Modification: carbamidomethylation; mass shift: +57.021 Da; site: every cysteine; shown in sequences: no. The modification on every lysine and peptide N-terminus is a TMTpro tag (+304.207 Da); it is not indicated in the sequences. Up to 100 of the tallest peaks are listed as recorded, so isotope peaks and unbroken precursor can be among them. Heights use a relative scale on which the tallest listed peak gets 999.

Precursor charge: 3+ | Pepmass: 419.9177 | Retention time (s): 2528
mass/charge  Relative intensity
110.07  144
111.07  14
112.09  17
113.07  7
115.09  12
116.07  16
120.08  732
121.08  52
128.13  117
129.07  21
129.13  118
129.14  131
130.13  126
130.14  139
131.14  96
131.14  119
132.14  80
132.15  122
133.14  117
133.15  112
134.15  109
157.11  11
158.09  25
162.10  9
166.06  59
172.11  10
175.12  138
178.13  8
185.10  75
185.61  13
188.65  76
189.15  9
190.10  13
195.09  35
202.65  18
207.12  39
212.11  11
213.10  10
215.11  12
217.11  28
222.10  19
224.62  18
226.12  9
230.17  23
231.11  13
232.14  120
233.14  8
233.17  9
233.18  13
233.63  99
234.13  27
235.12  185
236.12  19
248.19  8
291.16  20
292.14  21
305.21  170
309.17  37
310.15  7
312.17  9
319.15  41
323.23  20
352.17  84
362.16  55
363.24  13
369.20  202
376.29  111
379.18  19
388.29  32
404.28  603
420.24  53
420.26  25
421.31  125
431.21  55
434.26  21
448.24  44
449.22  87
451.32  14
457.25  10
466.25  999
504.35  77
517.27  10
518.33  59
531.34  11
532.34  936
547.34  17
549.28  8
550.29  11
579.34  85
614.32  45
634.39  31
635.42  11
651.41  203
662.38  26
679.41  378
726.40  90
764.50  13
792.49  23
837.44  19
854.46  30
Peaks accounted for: [(466.25, "y4"), (532.34, "b2"), (120.08, "immonium F"), (404.28, "b1"), (679.41, "b3"), (651.41, "a3"), (369.20, "y3"), (235.12, "internal PH"), (305.21, "intact tag"), (110.07, "immonium H"), (130.14, "reporter ion"), (175.12, "y1"), (129.14, "reporter ion"), (130.13, "reporter ion"), (132.15, "reporter ion"), (232.14, "y2"), (131.14, "reporter ion"), (129.13, "reporter ion"), (133.14, "reporter ion"), (128.13, "reporter ion"), (133.15, "reporter ion"), (376.29, "a1"), (134.15, "reporter ion"), (233.63, "y4^2+"), (131.14, "reporter ion"), (726.40, "y6"), (449.22, "y4-17"), (579.34, "y5"), (352.17, "y3-17"), (132.14, "reporter ion"), (504.35, "a2"), (185.10, "y3^2+"), (121.08, "immonium F isotope"), (448.24, "y4-18"), (207.12, "internal PH-28"), (195.09, "internal HG"), (854.46, "y7"), (234.13, "y4^2+ isotope"), (662.38, "b3-17"), (158.09, "y1-17"), (792.49, "b4"), (292.14, "internal PHG"), (236.12, "internal PH isotope"), (837.44, "y7-17"), (112.09, "immonium R-17"), (111.07, "immonium H isotope"), (764.50, "a4"), (185.61, "y3^2+ isotope"), (215.11, "y2-17"), (157.11, "y1-18"), (233.14, "y2 isotope")]
Proposed sequence: VQFLPHGR
How sure: 0.99
Could also be: none
Modified residues: only the fixed ones | Formula: C52[13C]7H93N15[15N]2O13 | Calculated mass: 1256.7314 Da | Explained intensity: 86% | Backbone bonds with an ion: 7 of 7 | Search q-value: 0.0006 | Protein match: Myeloid-associated differentiation marker (Myadm, Q6VBQ5) | Peptide ends: one end was not made by the enzyme

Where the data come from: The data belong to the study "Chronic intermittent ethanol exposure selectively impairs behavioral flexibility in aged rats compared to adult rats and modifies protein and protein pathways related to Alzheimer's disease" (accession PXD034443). The sample is from Rattus norvegicus. The sample: material: hippocampus; time: aged (70 weeks old at start); tmt mix: ethanol gavage and water gavage rats; fraction: 13. Enzymatic digestion was performed using trypsin. Spectrometer: Q Exactive HF.